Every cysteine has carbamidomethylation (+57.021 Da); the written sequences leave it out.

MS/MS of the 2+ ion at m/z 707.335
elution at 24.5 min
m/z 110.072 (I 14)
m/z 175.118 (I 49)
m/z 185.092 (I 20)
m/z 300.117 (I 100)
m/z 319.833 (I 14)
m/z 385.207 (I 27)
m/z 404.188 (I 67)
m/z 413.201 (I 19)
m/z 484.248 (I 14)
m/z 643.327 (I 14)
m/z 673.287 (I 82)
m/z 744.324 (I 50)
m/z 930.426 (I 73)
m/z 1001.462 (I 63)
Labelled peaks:
175.118,y1
185.092,b2
300.117,b3
385.207,a4
404.188,y4
413.201,b4
673.287,y7
744.324,y8
930.426,y10
1001.462,y11
Ranked matches:
#1 PSDIASVAPGDGGDR, probability 99%
Explained intensity: 91%
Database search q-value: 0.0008
Neutral mass: 1412.655 Da
Cleavage: one end was not made by the enzyme

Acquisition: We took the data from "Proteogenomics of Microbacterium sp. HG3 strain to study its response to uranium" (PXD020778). The sample material stems from Microbacterium sp. Sample details: strain: HG3. The proteins were cleaved with trypsin. The measurements were made on Q Exactive HF.